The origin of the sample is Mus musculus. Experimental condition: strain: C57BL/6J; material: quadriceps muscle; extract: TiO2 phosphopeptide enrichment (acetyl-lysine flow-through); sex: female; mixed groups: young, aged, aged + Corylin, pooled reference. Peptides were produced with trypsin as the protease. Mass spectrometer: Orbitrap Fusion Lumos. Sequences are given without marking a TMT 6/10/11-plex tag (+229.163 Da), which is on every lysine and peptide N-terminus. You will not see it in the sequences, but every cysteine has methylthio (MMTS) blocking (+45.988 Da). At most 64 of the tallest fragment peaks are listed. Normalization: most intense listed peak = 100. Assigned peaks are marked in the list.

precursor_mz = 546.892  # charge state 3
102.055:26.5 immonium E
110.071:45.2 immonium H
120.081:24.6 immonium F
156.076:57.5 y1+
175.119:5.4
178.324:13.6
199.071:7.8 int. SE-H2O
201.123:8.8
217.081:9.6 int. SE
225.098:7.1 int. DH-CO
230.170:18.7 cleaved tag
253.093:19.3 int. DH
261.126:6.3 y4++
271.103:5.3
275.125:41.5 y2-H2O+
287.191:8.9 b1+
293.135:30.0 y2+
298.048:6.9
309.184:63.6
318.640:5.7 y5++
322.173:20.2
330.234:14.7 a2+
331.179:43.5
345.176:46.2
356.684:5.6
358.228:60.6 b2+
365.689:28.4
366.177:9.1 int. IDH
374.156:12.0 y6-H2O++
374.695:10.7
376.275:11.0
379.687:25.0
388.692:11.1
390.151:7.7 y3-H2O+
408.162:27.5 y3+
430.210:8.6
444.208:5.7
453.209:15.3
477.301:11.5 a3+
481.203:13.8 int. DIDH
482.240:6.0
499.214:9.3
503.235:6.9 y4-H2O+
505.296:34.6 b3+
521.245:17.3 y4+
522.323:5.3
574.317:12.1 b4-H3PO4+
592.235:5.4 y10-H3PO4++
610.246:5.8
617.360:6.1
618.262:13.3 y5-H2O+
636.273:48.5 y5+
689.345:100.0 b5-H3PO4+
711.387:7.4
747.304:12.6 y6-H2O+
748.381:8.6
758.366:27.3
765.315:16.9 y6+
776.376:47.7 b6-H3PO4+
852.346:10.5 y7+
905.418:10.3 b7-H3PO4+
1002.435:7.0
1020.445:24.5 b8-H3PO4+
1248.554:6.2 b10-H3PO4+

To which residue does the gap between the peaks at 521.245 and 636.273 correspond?
The residue matching the gap of 115.028 is aspartate (D), residue mass 115.027.

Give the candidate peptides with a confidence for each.
GAFS(ph)DSEDIDHH
Posterior probability: 98%

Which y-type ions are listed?
y1, y2, y3, y4, y5, y6 and y7.

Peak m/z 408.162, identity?
m/z 408.162: y3+, the last 3 residues (DHH), charge 1+.

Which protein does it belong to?
Isoform 3 of Titin (Ttn, A2ASS6-3), residues 3429 to 3440.

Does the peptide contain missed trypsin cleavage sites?
Missed cleavages: none.